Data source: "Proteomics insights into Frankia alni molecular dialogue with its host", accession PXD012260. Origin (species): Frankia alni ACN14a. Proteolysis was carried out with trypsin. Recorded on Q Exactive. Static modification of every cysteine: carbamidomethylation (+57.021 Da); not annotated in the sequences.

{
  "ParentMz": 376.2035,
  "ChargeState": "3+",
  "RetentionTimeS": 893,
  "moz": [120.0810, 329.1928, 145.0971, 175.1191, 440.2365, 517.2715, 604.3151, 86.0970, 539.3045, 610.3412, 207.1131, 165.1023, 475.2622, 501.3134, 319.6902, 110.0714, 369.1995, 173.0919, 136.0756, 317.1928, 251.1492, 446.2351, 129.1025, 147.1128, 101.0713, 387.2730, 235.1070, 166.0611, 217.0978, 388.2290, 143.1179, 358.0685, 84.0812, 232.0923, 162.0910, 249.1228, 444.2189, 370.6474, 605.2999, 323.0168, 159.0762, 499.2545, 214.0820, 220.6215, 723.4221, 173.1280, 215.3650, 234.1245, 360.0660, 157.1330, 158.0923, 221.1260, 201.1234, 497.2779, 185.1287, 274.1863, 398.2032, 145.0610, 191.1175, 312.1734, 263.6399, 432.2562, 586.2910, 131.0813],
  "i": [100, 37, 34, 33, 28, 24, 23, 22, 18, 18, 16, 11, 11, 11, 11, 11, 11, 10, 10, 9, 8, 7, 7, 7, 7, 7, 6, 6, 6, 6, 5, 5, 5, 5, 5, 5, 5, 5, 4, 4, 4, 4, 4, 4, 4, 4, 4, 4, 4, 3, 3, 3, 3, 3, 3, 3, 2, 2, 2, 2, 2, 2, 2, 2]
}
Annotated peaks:
* 175.1191 = y1 +R
* 369.1995 = y3 +GH
* 440.2365 = y4 +A
* 220.6215 = y4 2+
* 539.3045 = y5 +V
* 610.3412 = y6 +A
* 723.4221 = y7 +L
* 173.0919 = b2 +TA
* 158.0923 = y1-NH3
* 499.2545 = b6-H2O
* 145.0971 = a2
* 214.0820 = int SGS-H2O
* 232.0923 = int SGS
* 86.0970 = L/I immonium
* 110.0714 = H immonium
Sequence: TASGSLAVAGHR - high
Bond coverage: 7 of 11; Source protein: DUF3097 domain-containing protein (FRAAL2124, Q0RNW3); Location: 94-105; Protein's organism: Frankia alni; Measured neutral mass: 1125.589 Da; Order not fixed by the main ion series: T1-A2, S3-S5, G10-H11